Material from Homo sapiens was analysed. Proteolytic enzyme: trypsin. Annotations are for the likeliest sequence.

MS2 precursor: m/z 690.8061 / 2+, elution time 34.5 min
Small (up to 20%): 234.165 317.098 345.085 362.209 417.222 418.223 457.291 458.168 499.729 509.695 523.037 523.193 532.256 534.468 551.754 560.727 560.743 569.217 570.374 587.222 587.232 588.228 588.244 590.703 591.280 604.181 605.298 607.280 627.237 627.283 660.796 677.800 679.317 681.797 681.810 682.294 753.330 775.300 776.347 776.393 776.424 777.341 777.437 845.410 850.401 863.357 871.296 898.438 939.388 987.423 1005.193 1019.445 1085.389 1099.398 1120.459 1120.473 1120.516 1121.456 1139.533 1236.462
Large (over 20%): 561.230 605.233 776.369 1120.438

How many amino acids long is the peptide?
Residues: 10.

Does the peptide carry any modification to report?
Yes, it has phosphorylation on Y4.

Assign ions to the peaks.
{"b3": 362.21, "y3": 417.22, "internal-ITY[+79.9663]": 458.17, "y4": 532.26, "y8²⁺": 560.73, "b4-H2O": 587.22, "b4": 605.23, "y5": 679.32, "precursor-H2O²⁺": 681.80, "precursor-NH3²⁺": 682.29, "y6": 776.37, "y8": 1120.44}

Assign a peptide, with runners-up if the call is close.
FITY[+79.9663]PFDQNR, probability 99%